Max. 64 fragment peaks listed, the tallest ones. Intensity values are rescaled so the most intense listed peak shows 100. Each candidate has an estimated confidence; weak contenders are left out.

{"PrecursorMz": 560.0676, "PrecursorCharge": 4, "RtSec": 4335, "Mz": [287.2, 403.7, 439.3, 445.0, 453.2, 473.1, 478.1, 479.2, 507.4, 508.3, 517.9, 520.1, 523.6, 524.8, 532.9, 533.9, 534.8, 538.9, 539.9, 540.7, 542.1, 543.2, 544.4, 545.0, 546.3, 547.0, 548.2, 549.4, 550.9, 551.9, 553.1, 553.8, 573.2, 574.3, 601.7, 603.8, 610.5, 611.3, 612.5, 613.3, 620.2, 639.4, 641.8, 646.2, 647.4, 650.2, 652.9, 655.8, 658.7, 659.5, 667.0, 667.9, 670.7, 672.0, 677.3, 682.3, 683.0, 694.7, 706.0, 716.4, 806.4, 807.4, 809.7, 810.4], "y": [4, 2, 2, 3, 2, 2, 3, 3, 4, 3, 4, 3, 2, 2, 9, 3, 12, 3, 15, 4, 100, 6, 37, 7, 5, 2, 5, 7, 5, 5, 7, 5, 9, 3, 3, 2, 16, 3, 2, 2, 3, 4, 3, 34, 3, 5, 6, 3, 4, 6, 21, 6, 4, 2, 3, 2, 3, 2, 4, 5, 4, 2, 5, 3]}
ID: HQQLLGEVLTQLSSRFKPR
Confidence: 99%
Mods: none
Neutral mass: 2236.241 Da
Residues the ladder does not order: H1-L4, L5-E7, T10-R19
Peak labels: 667.0 y11++, 610.5 y10++, 806.4 b7+, 507.4 b4+, 807.4 b7+ 13C

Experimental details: Peptides were generated by digestion with trypsin. Fragmentation technique: CID. Expect fragment mass errors of up to 0.5 m/z.